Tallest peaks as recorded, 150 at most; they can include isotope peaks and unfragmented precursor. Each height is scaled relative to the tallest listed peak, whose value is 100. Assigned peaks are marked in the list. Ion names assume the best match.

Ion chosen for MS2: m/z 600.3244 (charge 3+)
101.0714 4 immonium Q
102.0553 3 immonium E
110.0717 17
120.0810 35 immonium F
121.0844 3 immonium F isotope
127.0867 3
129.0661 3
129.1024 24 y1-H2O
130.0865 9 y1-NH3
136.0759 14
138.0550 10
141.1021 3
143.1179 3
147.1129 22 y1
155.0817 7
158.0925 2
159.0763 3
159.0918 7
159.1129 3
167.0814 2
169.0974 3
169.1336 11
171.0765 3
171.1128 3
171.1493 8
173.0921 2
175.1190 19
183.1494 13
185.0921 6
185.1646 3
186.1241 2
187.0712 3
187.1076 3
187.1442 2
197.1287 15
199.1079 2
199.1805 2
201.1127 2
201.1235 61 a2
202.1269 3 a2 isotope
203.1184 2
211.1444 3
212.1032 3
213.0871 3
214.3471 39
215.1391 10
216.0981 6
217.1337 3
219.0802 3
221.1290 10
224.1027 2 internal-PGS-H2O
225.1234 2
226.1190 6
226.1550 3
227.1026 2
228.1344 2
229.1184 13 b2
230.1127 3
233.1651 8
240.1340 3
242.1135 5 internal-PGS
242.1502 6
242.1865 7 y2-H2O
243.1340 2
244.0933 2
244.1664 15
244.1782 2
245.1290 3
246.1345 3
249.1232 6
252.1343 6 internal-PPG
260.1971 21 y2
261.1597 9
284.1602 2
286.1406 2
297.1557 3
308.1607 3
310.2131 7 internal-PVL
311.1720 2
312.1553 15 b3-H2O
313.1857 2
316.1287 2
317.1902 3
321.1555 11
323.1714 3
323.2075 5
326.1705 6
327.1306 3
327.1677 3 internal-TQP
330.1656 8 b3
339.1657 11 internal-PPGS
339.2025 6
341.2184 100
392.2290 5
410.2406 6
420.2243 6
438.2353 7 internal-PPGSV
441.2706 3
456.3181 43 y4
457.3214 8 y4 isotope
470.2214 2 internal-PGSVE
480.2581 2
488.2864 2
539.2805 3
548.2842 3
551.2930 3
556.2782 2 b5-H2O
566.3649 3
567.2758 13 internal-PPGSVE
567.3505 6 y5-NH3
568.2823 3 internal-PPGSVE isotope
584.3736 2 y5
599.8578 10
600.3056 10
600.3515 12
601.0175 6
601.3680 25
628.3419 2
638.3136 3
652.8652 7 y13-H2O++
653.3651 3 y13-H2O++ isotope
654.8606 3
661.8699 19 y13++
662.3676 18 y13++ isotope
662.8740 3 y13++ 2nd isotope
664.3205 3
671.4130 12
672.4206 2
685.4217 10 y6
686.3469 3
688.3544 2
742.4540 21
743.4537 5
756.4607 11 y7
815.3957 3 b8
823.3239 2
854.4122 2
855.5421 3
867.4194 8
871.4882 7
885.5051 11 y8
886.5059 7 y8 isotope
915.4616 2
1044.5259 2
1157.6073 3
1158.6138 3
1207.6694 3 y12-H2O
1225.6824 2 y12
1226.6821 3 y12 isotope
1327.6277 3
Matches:
1. DITFPPGSVEATQPVLK, probability 0.99
Modified residues: none | Formula: C82H131N19O26 | Error: +0.1 ppm | Intensity explained: 39% | Bonds covered: 12 of 16 | From protein: AT-rich interactive domain-containing protein 1A (ARID1A, O14497) | Species: Homo sapiens | Neutral mass: 1797.951 Da

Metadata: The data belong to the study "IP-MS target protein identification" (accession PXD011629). Experimental condition: material: SDS-PAGE gel band of immunoprecipitate; treatment: immunoprecipitation with monoclonal antibody; extract: antibody pull-down, in-gel digest. Proteins were cut into peptides with trypsin. The spectra were recorded with HCD fragmentation.